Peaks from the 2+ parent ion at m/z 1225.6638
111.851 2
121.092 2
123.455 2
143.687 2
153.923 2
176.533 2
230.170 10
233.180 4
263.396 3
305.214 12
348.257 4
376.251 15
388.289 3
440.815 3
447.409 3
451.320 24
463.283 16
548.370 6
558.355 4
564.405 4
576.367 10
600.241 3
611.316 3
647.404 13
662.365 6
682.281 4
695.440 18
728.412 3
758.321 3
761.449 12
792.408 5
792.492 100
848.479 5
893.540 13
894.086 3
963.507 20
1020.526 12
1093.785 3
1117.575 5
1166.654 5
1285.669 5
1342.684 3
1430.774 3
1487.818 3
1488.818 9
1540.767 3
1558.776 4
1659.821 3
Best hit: [TMTpro]-ASIANSDGPPAGSQTPPFK[TMTpro]
Reliability: 0.99
Modifications: a TMTpro tag on the N-terminus and a TMTpro tag on K19
Formula: C96[13C]14H174N24[15N]4O34
Theoretical neutral mass: 2449.3098 Da
Mass error: +1.3 ppm
Matched intensity: 76%
Cleavages seen: 15 of 18
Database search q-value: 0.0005
Protein: Phosphatase and actin regulator (Phactr2, Q91VK6)
Protein positions: 128-146
Organism: Mus musculus
Observed mass: 2449.313 Da
Annotation:
111.851 2 n/a
121.092 2 n/a
123.455 2 n/a
143.687 2 n/a
153.923 2 n/a
176.533 2 n/a
230.170 10 n/a
233.180 4 n/a
263.396 3 n/a
305.214 12 intact tag
348.257 4 a1
376.251 15 b1
388.289 3 n/a
440.815 3 n/a
447.409 3 n/a
451.320 24 y1
463.283 16 b2
548.370 6 a3
558.355 4 b3-H2O
564.405 4 n/a
576.367 10 b3
600.241 3 n/a
611.316 3 n/a
647.404 13 b4
662.365 6 n/a
682.281 4 n/a
695.440 18 y3
728.412 3 n/a
758.321 3 n/a
761.449 12 b5
792.408 5 n/a
792.492 100 y4
848.479 5 b6
893.540 13 y5
894.086 3 n/a
963.507 20 b7
1020.526 12 b8
1093.785 3 n/a
1117.575 5 b9
1166.654 5 n/a
1285.669 5 b11
1342.684 3 b12
1430.774 3 n/a
1487.818 3 y12
1488.818 9 n/a
1540.767 3 b14-NH3
1558.776 4 n/a
1659.821 3 n/a

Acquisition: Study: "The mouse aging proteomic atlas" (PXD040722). The sample derives from Mus musculus. Experimental condition: strain: C57BL/6J; genotype: wild type; mixed in run: ages 6, 15, 24 and 30 months. Proteolysis was carried out with trypsin. The mass spectrometer was Orbitrap Fusion Lumos.